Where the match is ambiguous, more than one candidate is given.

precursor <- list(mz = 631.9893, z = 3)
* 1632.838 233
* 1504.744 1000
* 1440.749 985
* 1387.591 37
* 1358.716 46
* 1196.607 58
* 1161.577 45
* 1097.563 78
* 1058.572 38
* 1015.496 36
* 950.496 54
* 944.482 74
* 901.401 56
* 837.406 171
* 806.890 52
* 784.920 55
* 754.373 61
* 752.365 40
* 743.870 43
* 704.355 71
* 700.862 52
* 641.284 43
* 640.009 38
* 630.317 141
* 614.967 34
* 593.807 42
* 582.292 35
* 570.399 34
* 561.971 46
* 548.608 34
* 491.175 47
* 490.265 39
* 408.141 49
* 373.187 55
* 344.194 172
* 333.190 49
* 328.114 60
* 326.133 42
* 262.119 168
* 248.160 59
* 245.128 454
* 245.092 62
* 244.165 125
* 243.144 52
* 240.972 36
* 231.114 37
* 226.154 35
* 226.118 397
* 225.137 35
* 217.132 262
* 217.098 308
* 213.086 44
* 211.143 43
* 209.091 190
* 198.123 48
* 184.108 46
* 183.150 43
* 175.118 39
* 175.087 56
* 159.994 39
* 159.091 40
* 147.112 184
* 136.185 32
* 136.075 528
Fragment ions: y1 at 147.112, b2-NH3 at 245.092, y2 at 248.160, b2 at 262.119, y3-H2O at 344.194, b3-NH3 at 373.187, y4 at 490.265, y5 at 641.284, y11++ at 704.355, y12-H2O++ at 743.870, y6 at 754.373, y7-CH4SO at 837.406, y7 at 901.401, y9-CH4SO at 1097.563, y12-CH4SO at 1440.749, y12 at 1504.744, y13 at 1632.838
Hits:
- FNKPFVFLM(+15.99)IEQNTK with a sodium ion in place of a proton (+21.982 Da); the site is not settled [90%]
Protein's organism: Homo sapiens | Measured neutral mass: 1892.946 Da

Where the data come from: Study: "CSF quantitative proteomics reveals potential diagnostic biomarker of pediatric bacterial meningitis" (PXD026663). The sample derives from Homo sapiens. Recorded for this sample: material: cerebrospinal fluid. The protein sample was treated with trypsin for digestion. Recorded on Q Exactive. Processing: isotope clusters collapsed and converted to charge 1; other peaks left as measured.